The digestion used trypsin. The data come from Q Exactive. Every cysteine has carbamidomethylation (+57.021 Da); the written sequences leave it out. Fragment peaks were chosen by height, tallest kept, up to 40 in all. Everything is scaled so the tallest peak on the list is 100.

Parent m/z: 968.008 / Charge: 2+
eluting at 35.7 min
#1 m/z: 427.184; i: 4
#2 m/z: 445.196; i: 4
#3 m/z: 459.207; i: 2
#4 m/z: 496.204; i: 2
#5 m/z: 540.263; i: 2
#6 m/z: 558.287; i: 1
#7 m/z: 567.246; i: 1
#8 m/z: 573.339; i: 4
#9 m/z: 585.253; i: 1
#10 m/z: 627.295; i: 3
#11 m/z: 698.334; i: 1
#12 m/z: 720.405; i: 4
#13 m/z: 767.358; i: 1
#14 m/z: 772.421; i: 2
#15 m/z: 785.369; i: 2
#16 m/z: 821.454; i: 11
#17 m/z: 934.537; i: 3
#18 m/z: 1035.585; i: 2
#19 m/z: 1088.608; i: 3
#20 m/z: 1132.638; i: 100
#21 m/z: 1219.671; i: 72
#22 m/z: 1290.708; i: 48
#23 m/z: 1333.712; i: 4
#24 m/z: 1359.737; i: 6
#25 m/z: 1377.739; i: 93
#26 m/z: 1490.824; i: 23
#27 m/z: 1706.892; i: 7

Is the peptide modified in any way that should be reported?
No, none.

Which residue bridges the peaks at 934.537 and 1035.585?
Observed difference: 101.048. Matching residue: threonine (T). Residue mass: 101.048.

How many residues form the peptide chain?
Residue count: 18.

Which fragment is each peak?
y5 = 573.34, y6 +F = 720.41, y7 +T = 821.45, y8 +I = 934.54, y9 +T = 1035.59, y10 +P = 1132.64, y11 +S = 1219.67, y12 +A = 1290.71, y13 +S = 1377.74, y14 +L = 1490.82, y16 +SE = 1706.89, b4 = 445.20, y13-H2O = 1359.74, b4-H2O = 427.18, b5-H2O = 540.26, b6-H2O = 627.30, b7-H2O = 698.33, b8-H2O = 785.37, internal-ESEL = 459.21

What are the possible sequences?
{"VESELSASPTITFTVTPR": "secure"}

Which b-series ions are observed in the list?
b4.

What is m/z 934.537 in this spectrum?
m/z 934.537 corresponds to y8, i.e. the last 8 residues (ITFTVTPR), charge 1+.

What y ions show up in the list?
y5, y6, y7, y8, y9, y10, y11, y12, y13, y14 and y16.

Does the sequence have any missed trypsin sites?
It has none.